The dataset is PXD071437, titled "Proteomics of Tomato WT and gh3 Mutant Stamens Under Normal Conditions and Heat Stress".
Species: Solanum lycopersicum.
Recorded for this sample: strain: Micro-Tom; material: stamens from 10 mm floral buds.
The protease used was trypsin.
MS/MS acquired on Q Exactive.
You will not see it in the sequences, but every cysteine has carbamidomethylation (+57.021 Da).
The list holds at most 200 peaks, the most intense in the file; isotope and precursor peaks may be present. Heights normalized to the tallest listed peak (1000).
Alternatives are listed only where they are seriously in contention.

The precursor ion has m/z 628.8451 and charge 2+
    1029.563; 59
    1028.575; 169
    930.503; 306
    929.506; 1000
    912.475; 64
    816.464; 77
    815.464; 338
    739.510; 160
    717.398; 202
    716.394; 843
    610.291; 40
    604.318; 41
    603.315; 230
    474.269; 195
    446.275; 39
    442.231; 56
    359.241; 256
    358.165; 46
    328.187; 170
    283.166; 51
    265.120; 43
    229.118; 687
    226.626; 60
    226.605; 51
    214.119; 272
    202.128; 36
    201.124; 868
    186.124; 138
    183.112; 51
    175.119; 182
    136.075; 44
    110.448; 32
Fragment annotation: 175.119 = y1 | 359.241 = y3 | 474.269 = y4 | 603.315 = y5 | 716.394 = y6 | 815.464 = y7 | 929.506 = y8 | 1028.575 = y9 | 229.118 = b2 | 328.187 = b3 | 442.231 = b4 | 912.475 = y8-NH3 | 201.124 = a2 | 186.124 = internal VN-CO | 214.119 = internal VN | 358.165 = internal LED | 202.128 = a2 iso1 | 604.318 = y5 iso1 | 717.398 = y6 iso1 | 816.464 = y7 iso1 | 930.503 = y8 iso1
Leading candidate: DLVNVLEDAIR, 99%
Modified residues: none
Formula: C54H93N15O19
Error: -1.2 ppm
Backbone bonds with an ion: 8 of 10
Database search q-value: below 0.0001
Protein match: RuBisCO large subunit-binding protein subunit beta, chloroplastic (LOC101253117, A0A3Q7ECG0)
Protein positions: 285-295
Species: Solanum lycopersicum
Neutral mass: 1255.676 Da